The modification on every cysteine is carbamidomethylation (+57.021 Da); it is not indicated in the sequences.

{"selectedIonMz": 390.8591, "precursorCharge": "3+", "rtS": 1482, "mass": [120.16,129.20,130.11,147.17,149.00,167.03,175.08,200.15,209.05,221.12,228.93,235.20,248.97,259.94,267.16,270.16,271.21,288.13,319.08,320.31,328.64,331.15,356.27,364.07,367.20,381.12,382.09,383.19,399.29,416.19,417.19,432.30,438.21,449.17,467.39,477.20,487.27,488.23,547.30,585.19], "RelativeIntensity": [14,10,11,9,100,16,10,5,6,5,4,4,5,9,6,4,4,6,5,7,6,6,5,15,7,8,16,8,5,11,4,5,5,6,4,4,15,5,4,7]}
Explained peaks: 382.09: b3 | 364.07: b3-H2O | 130.11: y1-NH3 | 129.20: y1-H2O | 259.94: y2 | 147.17: y1 | 267.16: b2 | 331.15: y3 | 432.30: y4 | 547.30: y5 | 477.20: b4-H2O
Interpretation: EHDIEDTALK
Match probability: 99%
Modified residues: none; Elemental formula: C49H79N13O20; Precursor mass error: -0.8 ppm; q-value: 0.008; Protein match: Ribonuclease E (rne, A0AAX3WBP7); Residues: 580-589; Observed mass: 1169.555 Da; Stretches of unproven order: E1-H2, I4-E5

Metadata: Species: Methylorubrum extorquens PA1. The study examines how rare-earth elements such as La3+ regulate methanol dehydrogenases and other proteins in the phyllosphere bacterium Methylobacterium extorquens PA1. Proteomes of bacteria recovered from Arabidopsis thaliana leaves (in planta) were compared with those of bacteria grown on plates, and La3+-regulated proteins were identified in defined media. The sample: strain: PA1; material: bacterial cells. Proteolysis was carried out with trypsin. Spectra were acquired by HCD fragmentation; the instrument was Orbitrap Fusion. Fragment tolerance: 0.5 m/z.